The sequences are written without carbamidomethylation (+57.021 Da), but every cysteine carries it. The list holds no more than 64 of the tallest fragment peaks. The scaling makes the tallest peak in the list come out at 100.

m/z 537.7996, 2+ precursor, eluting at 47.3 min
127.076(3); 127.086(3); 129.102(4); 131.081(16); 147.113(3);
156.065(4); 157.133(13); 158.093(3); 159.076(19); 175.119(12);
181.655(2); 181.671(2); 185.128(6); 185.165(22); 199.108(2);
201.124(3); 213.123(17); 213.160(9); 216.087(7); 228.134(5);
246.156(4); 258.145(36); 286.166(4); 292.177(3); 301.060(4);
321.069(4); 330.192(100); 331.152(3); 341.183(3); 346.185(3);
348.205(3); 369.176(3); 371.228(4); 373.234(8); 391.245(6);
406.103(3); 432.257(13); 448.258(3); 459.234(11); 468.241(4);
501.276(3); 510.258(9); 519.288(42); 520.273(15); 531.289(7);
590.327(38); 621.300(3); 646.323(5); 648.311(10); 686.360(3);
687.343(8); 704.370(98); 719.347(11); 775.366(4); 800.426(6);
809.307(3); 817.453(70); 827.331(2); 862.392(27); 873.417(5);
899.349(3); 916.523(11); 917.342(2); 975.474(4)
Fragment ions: 704.370: y7+; 817.453: y8+; 519.288: y5+; 590.327: y6+; 258.145: b3+; 185.165: internal VL-CO; 159.076: b2+; 131.081: a2+; 432.257: y4+; 175.119: y1+; 916.523: y9+; 213.160: internal VL; 687.343: y7-NH3+; 800.426: y8-NH3+; 228.134: internal LN; 371.228: b4+; 468.241: b5-NH3+; 246.156: y2+; 158.093: y1-NH3+; 686.360: y7-H2O+; 501.276: y5-H2O+
Call: SAVLNASSVAR
Posterior probability: 99%
PTMs: none
Formula: C44H79N15O16
Monoisotopic mass: 1073.5829 Da
Explained intensity: 56%
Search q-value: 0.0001
From protein: Chaperonin GroEL 1 (groEL1, P9WPE9)
Position in protein: 502-512
Taxon: Mycobacterium tuberculosis
Measured neutral mass: 1073.585 Da
Order taken from the database: S1-A2, S8-V9

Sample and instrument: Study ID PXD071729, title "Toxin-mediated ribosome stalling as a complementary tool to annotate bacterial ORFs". Sampled organism(s): Mycobacterium tuberculosis H37Rv. Protease: trypsin. Instrument of acquisition: Orbitrap Eclipse.